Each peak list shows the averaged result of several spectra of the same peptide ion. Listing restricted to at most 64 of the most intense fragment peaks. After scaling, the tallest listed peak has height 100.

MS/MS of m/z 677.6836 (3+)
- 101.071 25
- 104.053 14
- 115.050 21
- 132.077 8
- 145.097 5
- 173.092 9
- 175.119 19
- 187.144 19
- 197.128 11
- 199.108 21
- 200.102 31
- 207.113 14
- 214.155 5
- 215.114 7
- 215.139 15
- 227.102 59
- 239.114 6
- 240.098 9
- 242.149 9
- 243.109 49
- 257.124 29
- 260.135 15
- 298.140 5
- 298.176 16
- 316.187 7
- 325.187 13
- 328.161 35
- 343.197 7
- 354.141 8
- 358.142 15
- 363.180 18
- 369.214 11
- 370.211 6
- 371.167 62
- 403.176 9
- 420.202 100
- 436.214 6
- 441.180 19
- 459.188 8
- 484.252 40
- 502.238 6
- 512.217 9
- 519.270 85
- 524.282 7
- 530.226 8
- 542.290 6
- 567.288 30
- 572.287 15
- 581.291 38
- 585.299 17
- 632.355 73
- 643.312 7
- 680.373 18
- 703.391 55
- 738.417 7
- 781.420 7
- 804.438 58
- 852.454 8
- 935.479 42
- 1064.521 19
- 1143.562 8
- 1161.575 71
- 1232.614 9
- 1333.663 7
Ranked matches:
* (carb)-AQQLTLTAPEMTALVGGMR - 99%
PTMs: carbamylation on the N-terminus
Monoisotopic mass: 2030.0289 Da
Backbone bonds with an ion: 17 of 18
Protein match: Catalase-peroxidase (katG, P13029)
Location: 599-617
Order taken from the database: G17-M18
Matched peaks: 175.12 y1+, 363.18 y3+, 420.20 y4+, 519.27 y5+, 260.14 y5++, 632.36 y6+, 703.39 y7+, 804.44 y8+, 935.48 y9+, 1064.52 y10+, 1161.58 y11+, 581.29 y11++, 1232.61 y12+, 1333.66 y13+, 115.05 b1+, 243.11 b2+, 371.17 b3+, 484.25 b4+, 585.30 b5+, 403.18 y4-NH3+, 1143.56 y11-H2O+, 572.29 y11-H2O++, 354.14 b3-NH3+, 567.29 b5-H2O+, 680.37 b6-H2O+, 781.42 b7-H2O+, 852.45 b8-H2O+, 215.11 a2+, 145.10 internal TA-CO, 173.09 internal TA, 187.14 internal LT-CO, 197.13 internal LT-H2O, 199.11 internal PE-CO, 214.16 internal QL-CO, 215.14 internal LT, 227.10 internal PE, 242.15 internal QL, 257.12 internal QQ, 298.14 internal APE, 298.18 internal TLT-H2O, 316.19 internal TLT, 325.19 internal QLT-H2O, 343.20 internal QLT, 358.14 internal PEM, 370.21 internal QQL, 459.19 internal PEMT, 530.23 internal PEMTA, 643.31 internal PEMTAL, 101.07 immonium Q, 104.05 immonium M

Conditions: Sample species: Escherichia coli. The fragmentation method was HCD.